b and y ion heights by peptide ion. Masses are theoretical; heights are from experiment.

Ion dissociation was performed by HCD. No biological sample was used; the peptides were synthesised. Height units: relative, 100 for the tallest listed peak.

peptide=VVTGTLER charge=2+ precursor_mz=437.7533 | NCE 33
175.1190 27 y(1)
199.1441 15 b(2)
300.1918 1 b(3)
304.1616 3 y(2)
417.2456 2 y(3)
518.2933 6 y(4)
575.3148 21 y(5)
676.3624 100 y(6)
775.4308 11 y(7)

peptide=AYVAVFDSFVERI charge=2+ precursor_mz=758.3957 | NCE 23
235.1077 59 b(2)
288.2030 11 y(2)
334.1761 61 b(3)
405.2133 77 b(4)
417.2456 16 y(3)
504.2816 51 b(5)
516.3140 12 y(4)
556.2928 4 y(9) 2+
641.3455 22 y(11) 2+
651.3501 11 b(6)
663.3824 7 y(5)
692.8484 14 b(12) 2+
750.4145 26 y(6)
766.3770 6 b(7)
853.4091 3 b(8)
865.4414 37 y(7)
1000.4775 2 b(9)
1012.5098 100 y(8)
1099.5459 3 b(10)
1111.5782 39 y(9)
1182.6154 49 y(10)
1281.6837 9 y(11)

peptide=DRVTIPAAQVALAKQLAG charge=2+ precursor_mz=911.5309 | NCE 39
147.0764 10 y(2)
272.1353 13 b(2)
371.2037 8 b(3)
388.2191 3 y(4)
472.2514 19 b(4)
476.7642 54 b(9) 2+
516.3140 12 y(5)
526.2984 41 b(10) 2+
561.8170 15 b(11) 2+
585.3355 82 b(5)
587.3511 3 y(6)
726.4327 10 y(15) 2+
753.4254 50 b(7)
781.9543 31 b(15) 2+
824.4625 51 b(8)
838.4963 7 b(16) 2+
952.5211 100 b(9)
1051.5895 15 b(10)
1122.6266 50 b(11)
1235.7107 23 b(12)
1306.7478 23 b(13)
1434.8428 8 b(14)

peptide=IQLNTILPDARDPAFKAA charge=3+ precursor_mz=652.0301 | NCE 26
161.0921 3 y(2)
242.1499 81 b(2)
289.1870 5 y(3)
355.2340 14 b(3)
436.2554 2 y(4)
469.2769 3 b(4)
473.7589 19 y(9) 2+
570.3246 4 b(5)
579.7988 20 y(11) 2+
604.3453 15 y(6)
636.3408 21 y(12) 2+
683.4086 4 b(6)
692.8828 17 y(13) 2+
743.4066 16 y(14) 2+
796.4927 2 b(7)
800.4281 39 y(15) 2+
833.4516 1 b(15) 2+
856.9702 100 y(16) 2+
920.9995 6 y(17) 2+
946.5105 2 y(9)
1158.5902 9 y(11)
1271.6743 2 y(12)

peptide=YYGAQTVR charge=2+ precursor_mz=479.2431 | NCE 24
175.1190 2 y(1)
327.1339 16 b(2)
375.2350 4 y(3)
384.1554 5 b(3)
397.7114 7 y(7) 2+
503.2936 7 y(4)
574.3307 5 y(5)
631.3522 100 y(6)
794.4155 14 y(7)

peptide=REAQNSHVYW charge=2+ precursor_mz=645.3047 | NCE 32
205.0972 9 y(1)
300.1484 1 b(5) 2+
343.6645 3 b(6) 2+
368.1605 16 y(2)
403.1850 20 y(6) 2+
412.1939 100 b(7) 2+
461.7281 37 b(8) 2+
485.2467 2 b(4)
543.2598 10 b(9) 2+
599.2896 5 b(5)
686.3217 27 b(6)
823.3806 18 b(7)
922.4490 10 b(8)

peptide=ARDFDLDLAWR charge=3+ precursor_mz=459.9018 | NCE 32
175.1190 23 y(1)
228.1455 3 b(2)
273.1634 2 y(4) 2+
303.1375 3 b(5) 2+
343.1725 7 b(3)
359.6796 2 b(6) 2+
361.1983 34 y(2)
417.1931 1 b(7) 2+
432.2354 74 y(3)
490.2408 8 b(4)
545.3195 43 y(4)
605.2678 100 b(5)
653.8306 4 y(10) 2+
660.3464 35 y(5)
718.3519 13 b(6)
773.4304 3 y(6)
833.3788 55 b(7)
946.4629 2 b(8)

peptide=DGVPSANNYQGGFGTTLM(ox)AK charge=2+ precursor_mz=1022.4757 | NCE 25
147.1128 2 y(1)
218.1499 2 y(2)
272.1241 3 b(3)
365.1853 3 y(3)
478.2694 2 y(4)
527.2460 1 b(6)
579.3171 2 y(5)
737.3862 5 y(7)
884.4546 1 y(8)
886.9172 100 y(17) 2+
918.3952 2 b(9)
936.4515 3 y(18) 2+
941.4761 3 y(9)
998.4976 10 y(10)
1046.4537 2 b(10)
1126.5562 4 y(11)
1289.6195 2 y(12)
1403.6624 2 y(13)

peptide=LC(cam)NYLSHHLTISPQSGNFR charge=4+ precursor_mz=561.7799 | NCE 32
175.1190 6 y(1)
274.1220 16 b(2)
290.6455 2 y(5) 2+
322.1874 4 y(2)
388.1649 3 b(3)
403.2012 21 y(7) 2+
413.8695 1 b(10) 3+
436.2303 9 y(3)
480.5749 3 b(12) 3+
493.2518 29 y(4)
512.9258 2 b(13) 3+
513.2347 7 b(8) 2+
551.2283 5 b(4)
569.7767 9 b(9) 2+
580.2838 100 y(5)
620.3006 29 b(10) 2+
664.3123 5 b(5)
676.8427 9 b(11) 2+
708.3423 17 y(6)
720.3586 27 b(12) 2+
768.8850 3 b(13) 2+
805.3951 10 y(7)
876.4303 2 b(15) 2+
888.4033 1 b(7)
892.4272 2 y(8)
1025.4622 5 b(8)
1138.5463 2 b(9)
1239.5939 2 b(10)

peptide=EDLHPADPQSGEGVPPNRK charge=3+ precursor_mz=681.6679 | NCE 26
306.1848 40 y(5) 2+
384.2298 4 y(7) 2+
495.2198 23 b(4)
514.3096 5 y(4)
520.7778 5 y(10) 2+
574.2543 5 b(11) 2+
611.3624 100 y(5)
633.3335 57 y(12) 2+
638.7756 9 b(12) 2+
663.3097 9 b(6)
667.2864 23 b(13) 2+
716.8206 8 b(14) 2+
767.4523 12 y(7)
774.8919 88 y(15) 2+
778.3366 26 b(7)
843.4213 7 y(16) 2+
953.5163 6 y(9)
1003.4479 7 b(9)
1040.5483 5 y(10)
1090.4800 4 b(10)
1147.5015 4 b(11)
1333.5656 11 b(13)
1432.6339 12 b(14)

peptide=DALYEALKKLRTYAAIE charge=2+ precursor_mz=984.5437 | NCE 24
148.0604 1 y(1)
187.0713 1 b(2)
261.1445 1 y(2)
300.1554 4 b(3)
592.2613 2 b(5)
663.2985 6 b(6)
667.3297 2 y(6)
688.9166 4 y(12) 2+
753.4379 2 y(13) 2+
776.3825 5 b(7)
783.4379 10 b(13) 2+
818.9565 20 b(14) 2+
823.4308 9 y(7)
834.9696 4 y(14) 2+
854.4750 39 b(15) 2+
891.5117 3 y(15) 2+
904.4775 2 b(8)
911.0171 100 b(16) 2+
927.0302 11 y(16) 2+
936.5149 8 y(8)
1032.5724 6 b(9)
1064.6099 11 y(9)
1145.6565 4 b(10)
1192.7048 6 y(10)
1301.7576 2 b(11)
1305.7889 2 y(11)
1376.8260 2 y(12)

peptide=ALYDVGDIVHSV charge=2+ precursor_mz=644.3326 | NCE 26
185.1284 41 b(2)
205.1183 3 y(2)
342.1772 27 y(3)
348.1918 10 b(3)
413.2269 2 y(8) 2+
441.2456 11 y(4)
463.2187 28 b(4)
552.2720 28 y(10) 2+
554.3297 11 y(5)
562.2871 12 b(5)
608.8140 2 y(11) 2+
619.3086 2 b(6)
669.3566 11 y(6)
726.3781 100 y(7)
734.3356 2 b(7)
825.4465 42 y(8)
847.4196 1 b(8)
940.4734 60 y(9)
1083.5470 1 b(10)
1103.5367 62 y(10)

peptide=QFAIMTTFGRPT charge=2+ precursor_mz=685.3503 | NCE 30
120.0655 4 y(1)
217.1183 12 y(2)
276.1343 32 b(2)
347.1714 50 b(3)
373.2194 2 y(3)
430.2408 17 y(4)
460.2554 8 b(4)
577.3093 21 y(5)
591.2960 2 b(5)
625.8212 2 b(11) 2+
678.3569 34 y(6)
779.4046 72 y(7)
910.4451 100 y(8)
1023.5292 36 y(9)
1094.5663 56 y(10)
1153.5823 2 b(10)
1241.6348 5 y(11)